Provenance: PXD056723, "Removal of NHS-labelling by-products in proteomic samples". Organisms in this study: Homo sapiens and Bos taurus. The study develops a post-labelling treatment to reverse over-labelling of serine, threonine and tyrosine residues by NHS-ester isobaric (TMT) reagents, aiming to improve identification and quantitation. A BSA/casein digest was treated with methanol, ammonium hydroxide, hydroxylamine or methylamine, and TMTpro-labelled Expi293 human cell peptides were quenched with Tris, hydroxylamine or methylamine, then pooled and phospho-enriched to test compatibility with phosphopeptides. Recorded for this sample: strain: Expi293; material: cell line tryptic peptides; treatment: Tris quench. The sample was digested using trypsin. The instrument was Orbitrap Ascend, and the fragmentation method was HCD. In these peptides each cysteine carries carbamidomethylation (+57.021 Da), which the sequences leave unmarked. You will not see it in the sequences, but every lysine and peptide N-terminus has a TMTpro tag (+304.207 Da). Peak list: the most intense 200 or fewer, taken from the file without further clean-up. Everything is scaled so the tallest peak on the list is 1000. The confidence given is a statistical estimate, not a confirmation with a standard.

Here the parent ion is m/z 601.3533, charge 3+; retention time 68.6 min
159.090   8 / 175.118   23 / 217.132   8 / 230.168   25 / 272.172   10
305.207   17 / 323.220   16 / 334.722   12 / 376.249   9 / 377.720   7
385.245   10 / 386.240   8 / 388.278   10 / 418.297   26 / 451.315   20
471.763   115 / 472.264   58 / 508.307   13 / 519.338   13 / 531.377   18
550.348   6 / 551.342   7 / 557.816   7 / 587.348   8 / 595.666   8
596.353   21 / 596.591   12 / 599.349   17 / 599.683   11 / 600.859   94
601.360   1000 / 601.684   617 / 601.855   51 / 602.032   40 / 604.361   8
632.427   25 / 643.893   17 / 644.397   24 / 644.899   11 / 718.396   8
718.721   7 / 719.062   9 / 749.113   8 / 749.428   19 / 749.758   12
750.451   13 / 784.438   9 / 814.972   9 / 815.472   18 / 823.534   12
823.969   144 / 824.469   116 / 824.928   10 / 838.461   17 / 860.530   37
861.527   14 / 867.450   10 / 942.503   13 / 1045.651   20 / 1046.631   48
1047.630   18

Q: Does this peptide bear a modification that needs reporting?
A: None.

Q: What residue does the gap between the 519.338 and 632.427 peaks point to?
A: Here the gap is 113.089, a match for leucine or isoleucine (L/I) with its residue mass of 113.084.

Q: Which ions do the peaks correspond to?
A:
175.118  y1 +R
272.172  y2 +P
386.240  y6++
942.503  y8 +GN
471.763  y8++
519.338  b2 +TL
632.427  b3 +L
860.530  b5 +LD
377.720  y6-NH3++
472.264  y8++ isotope
861.527  b5 isotope

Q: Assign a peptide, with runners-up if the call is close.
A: TLLLDGNPFRVPR
Estimated confidence: 98%
Other possibilities: none found

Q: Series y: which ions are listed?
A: y1, y2, y6 and y8.